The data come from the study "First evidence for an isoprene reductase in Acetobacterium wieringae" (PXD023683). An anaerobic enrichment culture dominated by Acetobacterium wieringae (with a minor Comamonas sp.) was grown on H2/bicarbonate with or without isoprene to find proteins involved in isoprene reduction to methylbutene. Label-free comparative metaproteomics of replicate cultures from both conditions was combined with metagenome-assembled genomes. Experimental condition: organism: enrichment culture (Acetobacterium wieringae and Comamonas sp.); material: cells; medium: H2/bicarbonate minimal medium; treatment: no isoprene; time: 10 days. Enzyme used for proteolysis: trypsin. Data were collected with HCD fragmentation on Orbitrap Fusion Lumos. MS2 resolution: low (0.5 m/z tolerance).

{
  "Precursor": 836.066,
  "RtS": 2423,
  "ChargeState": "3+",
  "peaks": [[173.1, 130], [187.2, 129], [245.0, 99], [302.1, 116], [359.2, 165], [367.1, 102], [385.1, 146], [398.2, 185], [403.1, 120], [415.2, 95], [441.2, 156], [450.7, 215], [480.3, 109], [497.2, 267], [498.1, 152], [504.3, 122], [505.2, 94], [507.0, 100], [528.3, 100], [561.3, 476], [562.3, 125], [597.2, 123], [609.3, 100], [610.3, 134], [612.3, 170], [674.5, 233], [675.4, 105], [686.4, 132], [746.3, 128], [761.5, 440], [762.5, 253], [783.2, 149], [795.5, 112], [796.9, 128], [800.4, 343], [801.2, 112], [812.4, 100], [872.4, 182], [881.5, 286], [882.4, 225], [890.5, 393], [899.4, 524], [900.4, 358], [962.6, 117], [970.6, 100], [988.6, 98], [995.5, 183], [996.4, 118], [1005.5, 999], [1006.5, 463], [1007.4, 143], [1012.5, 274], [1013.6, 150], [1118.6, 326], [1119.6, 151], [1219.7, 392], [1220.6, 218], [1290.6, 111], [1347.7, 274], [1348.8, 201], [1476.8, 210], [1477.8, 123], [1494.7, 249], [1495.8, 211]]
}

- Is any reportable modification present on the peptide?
  Negative.

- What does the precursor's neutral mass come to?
  Neutral mass = 3 × (m/z − 1.00728) = 2505.176 Da.

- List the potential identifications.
  EASDPDANVIFGATIDESLGDEIK
How sure: 99%
Alternative assignments: nothing close

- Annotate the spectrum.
  a2 (173.1), b4-H2O (385.1), b4 (403.1), y4 (504.3), y5 (561.3), y5 M+1 (562.3), b6-H2O (597.2), y11++ (610.3), y13++ or y6 (674.5), b7 (686.4), y7 (761.5), y7 M+1 (762.5), b8-NH3 (783.2), y15-H2O++ (795.5), b8 (800.4), b8 M+1 (801.2), y8-H2O (872.4), b9-H2O (881.5), y8 (890.5), b9 (899.4), b9 M+1 (900.4), y9 (1005.5), y9 M+1 (1006.5), b10 (1012.5), b10 M+1 (1013.6), y10 (1118.6), y10 M+1 (1119.6), y11 (1219.7), y11 M+1 (1220.6), y12 (1290.6), y13 (1347.7), y13 M+1 (1348.8), y14-H2O (1476.8), y14-H2O M+1 (1477.8), y14 (1494.7), y14 M+1 (1495.8)

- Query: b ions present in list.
  b4, b7, b8, b9 and b10.

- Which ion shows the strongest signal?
  What appears at m/z 1005.5 is y9, namely the last 9 residues (DESLGDEIK), charge 1+.

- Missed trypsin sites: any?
  No, none.

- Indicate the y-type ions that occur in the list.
  y4, y5, y7, y8, y9, y10, y11, y12, y13 and y14.